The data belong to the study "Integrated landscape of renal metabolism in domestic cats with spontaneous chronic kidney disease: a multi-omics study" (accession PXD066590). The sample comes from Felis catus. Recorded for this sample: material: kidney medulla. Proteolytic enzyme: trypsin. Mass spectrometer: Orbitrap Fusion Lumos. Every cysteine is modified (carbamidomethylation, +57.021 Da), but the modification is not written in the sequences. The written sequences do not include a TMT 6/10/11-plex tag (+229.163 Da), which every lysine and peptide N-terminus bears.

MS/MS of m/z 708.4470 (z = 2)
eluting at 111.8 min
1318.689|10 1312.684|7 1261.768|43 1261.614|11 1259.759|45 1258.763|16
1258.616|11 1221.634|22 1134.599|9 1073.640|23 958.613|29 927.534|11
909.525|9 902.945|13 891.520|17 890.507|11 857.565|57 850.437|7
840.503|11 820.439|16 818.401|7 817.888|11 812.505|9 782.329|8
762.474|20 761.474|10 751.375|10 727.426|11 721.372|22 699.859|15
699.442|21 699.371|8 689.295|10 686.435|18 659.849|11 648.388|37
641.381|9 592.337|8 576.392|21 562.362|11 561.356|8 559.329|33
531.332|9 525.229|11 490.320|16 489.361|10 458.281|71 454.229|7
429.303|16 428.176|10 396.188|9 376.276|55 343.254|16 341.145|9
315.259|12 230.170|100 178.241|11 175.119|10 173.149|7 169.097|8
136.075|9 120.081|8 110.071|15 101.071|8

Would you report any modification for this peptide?
None to report.

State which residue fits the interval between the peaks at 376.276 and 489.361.
Spacing 113.085 -> leucine or isoleucine (L/I), residue mass 113.084.

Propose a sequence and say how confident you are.
LDTPALSLK
Estimated probability: 99%

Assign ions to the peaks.
376.276 -> y(1); 489.361 -> y(2); 576.392 -> y(3); 857.565 -> y(6); 958.613 -> y(7); 1073.640 -> y(8); 343.254 -> b(1); 458.281 -> b(2); 559.329 -> b(3); 840.503 -> b(6); 927.534 -> b(7); 909.525 -> b(7)-H2O; 315.259 -> a(1); 531.332 -> a(3); 812.505 -> a(6); 699.442 -> parent-H2O²⁺; 230.170 -> cleaved tag

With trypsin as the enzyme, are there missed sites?
Missed sites: 0.

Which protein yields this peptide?
Collagen type VI alpha 3 chain (COL6A3, A0ABI7X184), residues 750 to 758.